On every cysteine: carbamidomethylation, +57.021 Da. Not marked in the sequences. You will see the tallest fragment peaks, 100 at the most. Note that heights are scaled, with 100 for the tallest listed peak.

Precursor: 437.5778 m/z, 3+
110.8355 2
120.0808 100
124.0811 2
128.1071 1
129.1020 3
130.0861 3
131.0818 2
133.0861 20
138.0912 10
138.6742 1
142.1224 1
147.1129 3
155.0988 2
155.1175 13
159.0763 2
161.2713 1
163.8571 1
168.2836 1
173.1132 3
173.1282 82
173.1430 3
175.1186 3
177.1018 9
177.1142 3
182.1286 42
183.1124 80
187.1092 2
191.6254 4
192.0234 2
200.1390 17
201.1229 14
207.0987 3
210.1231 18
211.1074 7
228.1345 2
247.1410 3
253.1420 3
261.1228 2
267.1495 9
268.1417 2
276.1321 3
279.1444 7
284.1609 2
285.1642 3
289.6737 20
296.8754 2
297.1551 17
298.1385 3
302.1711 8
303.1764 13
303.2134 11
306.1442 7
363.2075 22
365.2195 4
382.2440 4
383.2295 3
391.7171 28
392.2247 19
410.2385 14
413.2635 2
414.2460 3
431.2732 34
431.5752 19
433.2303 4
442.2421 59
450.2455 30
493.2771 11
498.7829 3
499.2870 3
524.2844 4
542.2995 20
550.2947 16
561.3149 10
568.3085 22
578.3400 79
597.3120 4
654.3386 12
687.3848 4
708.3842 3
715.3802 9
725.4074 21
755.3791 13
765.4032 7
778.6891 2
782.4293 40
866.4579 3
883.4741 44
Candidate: QVSITGFFQRK
Certainty: confident, 99%
Could also be: none
Modifications: none; Molecular formula: C60H95N17O16; Monoisotopic mass: 1309.7143 Da; Precursor mass error: -2.1 ppm; Matched intensity: 74%; Bond coverage: 9 of 10; Protein's organism: Homo sapiens; Measured neutral mass: 1309.712 Da; Order not fixed by the main ion series: Q1-V2
Peaks accounted for: 120.0808 [F immonium], 129.1020 [y1-H2O], 130.0861 [y1-NH3], 131.0818 [TG-CO internal], 147.1129 [y1], 159.0763 [TG internal], 173.1282 [SI-CO internal], 183.1124 [SI-H2O internal], 187.1092 [VS internal], 200.1390 [a2], 201.1229 [SI internal], 210.1231 [b2-H2O], 211.1074 [b2-NH3], 228.1345 [b2], 276.1321 [FQ internal], 284.1609 [SIT-H2O internal], 285.1642 [QR internal], 289.6737 [y4(2+)], 297.1551 [b3-H2O], 298.1385 [b3-NH3], 302.1711 [SIT internal], 303.2134 [y2], 306.1442 [TGF internal], 363.2075 [y5(2+)], 391.7171 [y6(2+)], 410.2385 [b4-H2O], 413.2635 [y3-H2O], 414.2460 [y3-NH3], 431.2732 [y3], 431.5752 [precursor-H2O(3+)], 442.2421 [y7(2+)], 498.7829 [y8(2+)], 499.2870 [y8(2+) isotope], 542.2995 [y9(2+)], 561.3149 [y4-NH3], 568.3085 [b6-H2O], 578.3400 [y4], 708.3842 [y5-NH3], 715.3802 [b7-H2O], 725.4074 [y5], 765.4032 [y6-NH3], 782.4293 [y6], 866.4579 [y7-NH3], 883.4741 [y7]

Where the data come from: The material is from Homo sapiens. Enzyme: trypsin. Fragmentation was carried out by HCD.